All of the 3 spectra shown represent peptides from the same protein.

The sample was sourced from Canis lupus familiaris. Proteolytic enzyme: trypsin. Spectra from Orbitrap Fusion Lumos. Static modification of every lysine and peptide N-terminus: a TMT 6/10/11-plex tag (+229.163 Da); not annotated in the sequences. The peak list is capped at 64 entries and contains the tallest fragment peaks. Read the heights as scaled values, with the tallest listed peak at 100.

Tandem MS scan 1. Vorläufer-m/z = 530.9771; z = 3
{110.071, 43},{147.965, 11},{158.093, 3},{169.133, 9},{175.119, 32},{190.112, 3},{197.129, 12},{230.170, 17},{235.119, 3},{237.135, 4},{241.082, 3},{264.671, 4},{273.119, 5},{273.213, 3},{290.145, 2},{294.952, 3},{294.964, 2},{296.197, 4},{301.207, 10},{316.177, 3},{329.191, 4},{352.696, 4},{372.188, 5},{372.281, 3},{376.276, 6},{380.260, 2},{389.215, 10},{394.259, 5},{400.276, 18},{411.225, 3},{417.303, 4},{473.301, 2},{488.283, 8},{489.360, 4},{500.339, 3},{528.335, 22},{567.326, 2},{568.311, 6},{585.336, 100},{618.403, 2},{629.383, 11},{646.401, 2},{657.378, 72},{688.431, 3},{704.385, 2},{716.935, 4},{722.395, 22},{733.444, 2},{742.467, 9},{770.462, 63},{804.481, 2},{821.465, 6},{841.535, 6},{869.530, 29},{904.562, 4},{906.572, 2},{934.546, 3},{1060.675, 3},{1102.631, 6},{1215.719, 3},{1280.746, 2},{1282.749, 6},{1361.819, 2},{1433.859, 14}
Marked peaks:
- y5, 585.336
- b4, 657.378
- b5, 770.462
- immonium H, 110.071
- y1, 175.119
- b6, 869.530
- y6, 722.395
- b3, 528.335
- b2, 400.276
- whole tag, 230.170
- internal PV, 197.129
- a4, 629.383
- b1, 301.207
- y3, 389.215
- a5, 742.467
- internal PV-CO, 169.133
- y4, 488.283
- a6, 841.535
- y5-NH3, 568.311
- y7, 821.465
- y2-NH3, 273.119
- y3-NH3, 372.188
- internal PVV, 296.197
- y6-H2O^2, 352.696
- internal VH, 237.135
- a3, 500.339
- internal HP, 235.119
- internal PVVD, 411.225
- a1, 273.213
- y1-NH3, 158.093
- y8, 934.546
- a2, 372.281
- y5-H2O, 567.326
- y2, 290.145
- y6-H2O, 704.385
Match: AVQELVHPVVDR, 99%

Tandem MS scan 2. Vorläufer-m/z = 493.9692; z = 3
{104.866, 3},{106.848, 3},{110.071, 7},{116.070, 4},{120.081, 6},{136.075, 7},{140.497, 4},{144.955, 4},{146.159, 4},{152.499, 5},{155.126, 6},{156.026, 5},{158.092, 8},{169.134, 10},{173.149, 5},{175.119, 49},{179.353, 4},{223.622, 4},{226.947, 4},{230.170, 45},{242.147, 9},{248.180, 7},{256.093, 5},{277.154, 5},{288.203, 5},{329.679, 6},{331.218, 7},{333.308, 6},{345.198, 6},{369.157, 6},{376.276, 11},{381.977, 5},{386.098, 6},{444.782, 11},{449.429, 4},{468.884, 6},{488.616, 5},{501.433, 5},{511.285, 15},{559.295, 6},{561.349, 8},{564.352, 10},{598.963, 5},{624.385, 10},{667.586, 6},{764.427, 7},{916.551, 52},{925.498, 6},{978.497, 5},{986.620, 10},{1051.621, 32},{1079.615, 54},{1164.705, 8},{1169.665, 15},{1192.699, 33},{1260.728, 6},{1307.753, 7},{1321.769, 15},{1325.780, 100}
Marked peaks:
- b5, 1079.615
- b4, 916.551
- y1, 175.119
- whole tag, 230.170
- b6, 1192.699
- a5, 1051.621
- y4, 564.352
- y1-NH3, 158.092
- a6, 1164.705
- y7^2, 561.349
- y6, 764.427
- immonium Y, 136.075
- a1, 331.218
- y2, 288.203
Match: EKAEYLLR, 98%

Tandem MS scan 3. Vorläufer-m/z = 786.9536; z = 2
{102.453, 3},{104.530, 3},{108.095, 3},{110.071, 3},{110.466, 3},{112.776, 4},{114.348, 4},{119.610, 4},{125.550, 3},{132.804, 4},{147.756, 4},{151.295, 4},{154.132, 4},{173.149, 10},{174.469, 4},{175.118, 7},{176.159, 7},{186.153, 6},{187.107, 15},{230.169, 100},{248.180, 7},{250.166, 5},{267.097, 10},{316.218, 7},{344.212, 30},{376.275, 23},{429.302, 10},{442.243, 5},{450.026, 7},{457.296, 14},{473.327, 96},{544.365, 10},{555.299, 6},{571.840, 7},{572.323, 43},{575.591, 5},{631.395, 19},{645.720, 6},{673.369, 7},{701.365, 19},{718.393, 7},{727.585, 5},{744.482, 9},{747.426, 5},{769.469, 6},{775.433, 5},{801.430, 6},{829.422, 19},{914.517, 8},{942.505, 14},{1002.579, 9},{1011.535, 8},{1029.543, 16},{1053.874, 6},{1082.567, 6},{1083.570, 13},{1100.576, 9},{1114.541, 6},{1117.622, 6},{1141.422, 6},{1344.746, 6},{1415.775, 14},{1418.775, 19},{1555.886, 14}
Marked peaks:
- whole tag, 230.169
- y2, 473.327
- b3, 572.323
- b1, 344.212
- y1, 376.275
- b5, 829.422
- y4, 631.395
- b4, 701.365
- b7, 1029.543
- b6, 942.505
- b2, 457.296
- y3, 544.365
- a2, 429.302
- y5, 744.482
- b8, 1100.576
- b7-H2O, 1011.535
- a6, 914.517
- a1, 316.218
- a4, 673.369
- b8-H2O, 1082.567
- b3-NH3, 555.299
- a5, 801.430
Match: NLDEQLSAPK, 99%

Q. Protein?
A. CCR4-NOT transcription complex subunit 1 (CNOT1, A0A8C0LYT3).